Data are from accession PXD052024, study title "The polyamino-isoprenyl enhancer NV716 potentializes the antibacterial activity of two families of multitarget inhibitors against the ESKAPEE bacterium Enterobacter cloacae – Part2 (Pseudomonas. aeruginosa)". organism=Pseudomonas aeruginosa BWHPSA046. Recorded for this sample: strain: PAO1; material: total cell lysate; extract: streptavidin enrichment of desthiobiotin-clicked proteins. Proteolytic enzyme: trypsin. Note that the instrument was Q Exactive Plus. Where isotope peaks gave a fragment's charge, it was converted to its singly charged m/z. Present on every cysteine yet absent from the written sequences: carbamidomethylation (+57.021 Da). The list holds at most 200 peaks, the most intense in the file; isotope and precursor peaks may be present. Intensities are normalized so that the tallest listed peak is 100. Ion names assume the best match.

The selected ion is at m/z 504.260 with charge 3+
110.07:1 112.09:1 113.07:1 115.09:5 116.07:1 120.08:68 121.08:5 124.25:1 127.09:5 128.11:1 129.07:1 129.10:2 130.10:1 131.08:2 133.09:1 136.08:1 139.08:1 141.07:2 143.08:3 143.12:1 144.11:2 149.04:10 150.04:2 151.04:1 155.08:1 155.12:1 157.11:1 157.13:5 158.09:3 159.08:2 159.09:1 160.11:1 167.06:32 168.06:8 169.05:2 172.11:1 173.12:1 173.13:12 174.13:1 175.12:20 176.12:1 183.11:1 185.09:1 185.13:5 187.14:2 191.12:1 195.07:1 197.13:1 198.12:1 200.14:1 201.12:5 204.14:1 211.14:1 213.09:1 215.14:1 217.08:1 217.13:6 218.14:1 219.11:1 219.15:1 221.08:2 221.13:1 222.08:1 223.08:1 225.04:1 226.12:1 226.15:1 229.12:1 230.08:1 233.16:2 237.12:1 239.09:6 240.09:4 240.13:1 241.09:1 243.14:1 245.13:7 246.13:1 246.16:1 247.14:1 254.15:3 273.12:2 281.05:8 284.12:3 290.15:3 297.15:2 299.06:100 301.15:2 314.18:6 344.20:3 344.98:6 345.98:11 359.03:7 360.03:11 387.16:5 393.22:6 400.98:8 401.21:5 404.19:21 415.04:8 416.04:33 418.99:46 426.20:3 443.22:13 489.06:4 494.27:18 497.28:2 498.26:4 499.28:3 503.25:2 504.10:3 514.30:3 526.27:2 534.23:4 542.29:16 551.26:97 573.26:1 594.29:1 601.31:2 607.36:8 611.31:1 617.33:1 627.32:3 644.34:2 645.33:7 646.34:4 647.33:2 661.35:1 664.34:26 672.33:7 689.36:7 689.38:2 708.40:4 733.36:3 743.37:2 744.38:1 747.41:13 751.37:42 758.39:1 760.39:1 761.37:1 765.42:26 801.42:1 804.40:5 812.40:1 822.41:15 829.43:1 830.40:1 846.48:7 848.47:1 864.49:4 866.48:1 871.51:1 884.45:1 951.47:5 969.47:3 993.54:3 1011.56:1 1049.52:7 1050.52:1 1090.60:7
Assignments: 551.26 (y4), 120.08 (imm F), 751.37 (y6), 664.34 (y5), 404.19 (y3), 175.12 (y1), 542.29 (b5), 822.41 (y7), 443.22 (b4), 173.13 (int. SL-CO), 689.36 (b6), 672.33 (b6-NH3), 314.18 (b3), 804.40 (y7-H2O), 115.09 (a2), 201.12 (int. SL), 951.47 (y8-H2O), 121.08 (imm F M+1), 387.16 (y3-NH3), 534.23 (y4-NH3), 498.26 (precursor-H2O^3), 426.20 (b4-NH3), 290.15 (y2), 733.36 (y6-H2O), 158.09 (y1-NH3), 143.08 (b2), 969.47 (y8), 131.08 (int. AS-CO), 159.08 (int. AS), 273.12 (y2-NH3), 297.15 (b3-NH3), 743.37 (b7-NH3), 141.07 (int. AS-H2O), 301.15 (int. K(carb)E), 760.39 (b7), 611.31 (b11^2), 243.14 (int. AK(carb)), 183.11 (int. SL-H2O), 176.12 (y1 M+1), 219.11 (int. FA), 191.12 (int. FA-CO), 174.13 (int. SL-CO M+1), 830.40 (b8-NH3), 229.12 (int. EV), 112.09 (imm R-NH3), 230.08 (int. ND), 219.15 (int. VF-CO), 247.14 (int. VF), 157.11 (y1-H2O)
Interpretation: AAK(carb)EVFASLFNDR
Certainty: 80%
Other candidates: (carb)-AAKEVFASLFNDR, 5%
Same sequence; the site is what is uncertain.
From protein: Phosphoenolpyruvate synthase (ppsA, Q02KR1) | Position in protein: 154-166